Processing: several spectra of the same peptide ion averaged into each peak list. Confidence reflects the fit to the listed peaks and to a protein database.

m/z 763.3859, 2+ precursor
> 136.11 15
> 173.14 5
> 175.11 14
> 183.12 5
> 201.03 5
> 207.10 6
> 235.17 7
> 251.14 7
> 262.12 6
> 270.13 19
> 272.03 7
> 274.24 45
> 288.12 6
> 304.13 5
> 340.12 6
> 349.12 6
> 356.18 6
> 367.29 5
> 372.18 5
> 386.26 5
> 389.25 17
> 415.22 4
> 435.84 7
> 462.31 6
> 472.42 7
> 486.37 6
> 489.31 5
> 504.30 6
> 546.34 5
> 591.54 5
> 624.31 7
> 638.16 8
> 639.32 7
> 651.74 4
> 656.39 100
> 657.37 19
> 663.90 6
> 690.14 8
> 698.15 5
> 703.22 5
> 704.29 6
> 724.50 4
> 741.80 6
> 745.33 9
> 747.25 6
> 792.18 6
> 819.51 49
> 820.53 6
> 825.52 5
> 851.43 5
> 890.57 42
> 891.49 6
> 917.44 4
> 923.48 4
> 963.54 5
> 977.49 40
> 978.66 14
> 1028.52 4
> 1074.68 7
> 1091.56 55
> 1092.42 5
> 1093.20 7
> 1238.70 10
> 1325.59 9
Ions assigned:
m/z 656.39: y6
m/z 1091.56: y10
m/z 819.51: y7
m/z 274.24: y2
m/z 890.57: y8
m/z 977.49: y9
m/z 657.37: y6 iso1
m/z 270.13: b3-H2O
m/z 389.25: y3
m/z 136.11: immonium Y
m/z 175.11: y1
m/z 978.66: y9 iso1
m/z 1238.70: y11
m/z 1325.59: y12
m/z 891.49: y8 iso1
m/z 820.53: y7 iso1
m/z 288.12: b3
m/z 201.03: b2
m/z 372.18: y3-NH3
m/z 183.12: b2-H2O
m/z 173.14: a2
m/z 489.31: y9++
m/z 1092.42: y10 iso1
m/z 546.34: y10++
Hits:
  LSSFNSAYPGIDVR	0.99
Modifications: none; Chemical formula: C68H104N18O22; Matched intensity: 68%; Cleavages seen: 10 of 13; Protein: Glycine cleavage system transcriptional activator (gcvA, P0A9F6); Residues: 113-126

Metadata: The material is from Escherichia coli. Fragmented by HCD. Fragment m/z values are accurate only to about 0.5.